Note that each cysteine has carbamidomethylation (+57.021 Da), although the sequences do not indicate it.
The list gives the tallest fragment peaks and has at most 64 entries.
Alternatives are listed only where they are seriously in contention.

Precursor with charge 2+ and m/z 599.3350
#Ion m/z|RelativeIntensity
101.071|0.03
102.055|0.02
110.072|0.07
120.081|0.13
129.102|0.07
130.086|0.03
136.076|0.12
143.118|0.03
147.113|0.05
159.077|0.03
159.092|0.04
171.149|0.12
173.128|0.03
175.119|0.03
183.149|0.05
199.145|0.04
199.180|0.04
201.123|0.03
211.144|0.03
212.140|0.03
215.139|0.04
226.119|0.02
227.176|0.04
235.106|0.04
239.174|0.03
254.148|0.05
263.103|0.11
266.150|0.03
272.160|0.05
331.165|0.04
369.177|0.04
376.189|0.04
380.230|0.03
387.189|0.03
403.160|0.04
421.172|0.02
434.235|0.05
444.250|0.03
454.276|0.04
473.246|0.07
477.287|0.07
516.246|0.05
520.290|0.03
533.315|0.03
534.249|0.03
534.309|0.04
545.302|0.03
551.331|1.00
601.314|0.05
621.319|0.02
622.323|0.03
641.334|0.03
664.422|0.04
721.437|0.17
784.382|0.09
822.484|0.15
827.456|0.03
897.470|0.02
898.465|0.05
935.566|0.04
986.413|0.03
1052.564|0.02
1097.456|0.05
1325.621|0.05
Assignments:
y4	454.28
y5	551.33
y6	664.42
y7	721.44
y8	822.48
y9	935.57
b2	263.10
b3	376.19
b5	534.25
y5-NH3	534.31
b5-H2O	516.25
a2	235.11
int. TG	159.08
int. IP-CO	183.15
int. IP	211.14
int. LT	215.14
int. LTG-H2O	254.15
int. PPA	266.15
int. LTG	272.16
int. DLTG	387.19
imm F	120.08
Peptide call: FDLTGIPPAPR[Methyl]
Estimated confidence: about even, 50%
Next best: anything else [about even, 50%]
Measured neutral mass: 1196.655 Da

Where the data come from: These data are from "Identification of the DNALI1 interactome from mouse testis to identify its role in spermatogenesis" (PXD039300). Taxon: Mus musculus. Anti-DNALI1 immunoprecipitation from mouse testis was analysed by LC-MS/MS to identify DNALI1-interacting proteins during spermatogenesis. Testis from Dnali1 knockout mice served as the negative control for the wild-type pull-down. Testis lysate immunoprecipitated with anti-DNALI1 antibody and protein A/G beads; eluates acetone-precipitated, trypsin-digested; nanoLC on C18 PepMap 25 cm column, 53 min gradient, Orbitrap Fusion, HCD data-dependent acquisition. Conditions of this sample: material: testis; genotype: wild type; treatment: anti-DNALI1 immunoprecipitation; extract: anti-DNALI1 immunoprecipitate; method: Orbitrap Fusion HCD DDA. Proteolytic enzyme: trypsin. Processing: isotope clusters collapsed and converted to charge 1; other peaks left as measured.